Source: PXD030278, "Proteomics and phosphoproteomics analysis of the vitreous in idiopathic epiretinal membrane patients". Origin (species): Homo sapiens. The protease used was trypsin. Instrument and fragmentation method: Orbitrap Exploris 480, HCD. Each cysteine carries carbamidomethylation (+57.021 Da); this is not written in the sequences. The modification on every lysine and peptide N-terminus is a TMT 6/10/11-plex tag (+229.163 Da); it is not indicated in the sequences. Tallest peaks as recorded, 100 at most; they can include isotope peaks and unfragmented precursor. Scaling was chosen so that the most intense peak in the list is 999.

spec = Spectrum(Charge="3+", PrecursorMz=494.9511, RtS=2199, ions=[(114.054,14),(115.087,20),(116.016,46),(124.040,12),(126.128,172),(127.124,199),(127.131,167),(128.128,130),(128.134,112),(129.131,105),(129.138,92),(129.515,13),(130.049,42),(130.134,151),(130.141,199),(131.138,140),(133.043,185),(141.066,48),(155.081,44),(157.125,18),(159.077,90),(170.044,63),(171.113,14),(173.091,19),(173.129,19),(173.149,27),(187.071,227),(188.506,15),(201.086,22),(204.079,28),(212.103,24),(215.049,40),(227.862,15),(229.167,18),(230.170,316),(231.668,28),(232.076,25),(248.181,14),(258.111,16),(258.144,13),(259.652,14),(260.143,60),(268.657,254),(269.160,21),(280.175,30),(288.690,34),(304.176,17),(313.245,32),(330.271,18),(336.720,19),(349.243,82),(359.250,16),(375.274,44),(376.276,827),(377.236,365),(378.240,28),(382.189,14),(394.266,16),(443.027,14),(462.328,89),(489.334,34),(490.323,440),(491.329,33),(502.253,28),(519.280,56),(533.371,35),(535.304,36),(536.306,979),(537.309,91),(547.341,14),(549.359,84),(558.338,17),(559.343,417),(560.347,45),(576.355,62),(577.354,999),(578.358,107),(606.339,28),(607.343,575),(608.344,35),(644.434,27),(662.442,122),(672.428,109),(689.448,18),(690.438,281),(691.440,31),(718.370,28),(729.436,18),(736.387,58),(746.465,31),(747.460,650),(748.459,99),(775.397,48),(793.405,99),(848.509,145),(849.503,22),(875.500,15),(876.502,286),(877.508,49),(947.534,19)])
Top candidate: FISLGEACK (0.99)
Modifications: only the fixed ones
Error: -0.2 ppm
Share of listed intensity explained: 90%
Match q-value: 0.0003
Organism: Homo sapiens
Observed mass: 1481.831 Da
Stretches of unproven order: none
Peak labels:
m/z 376.276: y1
m/z 536.306: y2
m/z 268.657: y2²⁺
m/z 607.343: y3
m/z 304.176: y3²⁺
m/z 736.387: y4
m/z 793.405: y5
m/z 377.236: b1
m/z 490.323: b2
m/z 577.354: b3
m/z 690.438: b4
m/z 747.460: b5
m/z 876.502: b6
m/z 947.534: b7
m/z 359.250: y1-NH3
m/z 519.280: y2-NH3
m/z 260.143: y2-NH3²⁺
m/z 718.370: y4-H2O
m/z 775.397: y5-H2O
m/z 559.343: b3-H2O
m/z 672.428: b4-H2O
m/z 349.243: a1
m/z 462.328: a2
m/z 549.359: a3
m/z 662.442: a4
m/z 848.509: a6
m/z 159.077: internal GE-CO
m/z 171.113: internal LG
m/z 173.091: internal EA-CO
m/z 187.071: internal GE
m/z 201.086: internal EA
m/z 204.079: internal AC-CO
m/z 232.076: internal AC
m/z 258.111: internal GEA
m/z 258.144: internal SLG
m/z 133.043: C(cam) immonium
m/z 230.170: whole tag
m/z 126.128: reporter ion
m/z 127.124: reporter ion
m/z 127.131: reporter ion
m/z 128.128: reporter ion
m/z 128.134: reporter ion
m/z 129.131: reporter ion
m/z 129.138: reporter ion
m/z 130.134: reporter ion
m/z 130.141: reporter ion
m/z 131.138: reporter ion
m/z 269.160: y2²⁺ 13C
m/z 378.240: b1 13C
m/z 491.329: b2 13C
m/z 537.309: y2 13C
m/z 560.347: b3-H2O 13C
m/z 578.358: b3 13C
m/z 608.344: y3 13C
m/z 691.440: b4 13C
m/z 748.459: b5 13C
m/z 877.508: b6 13C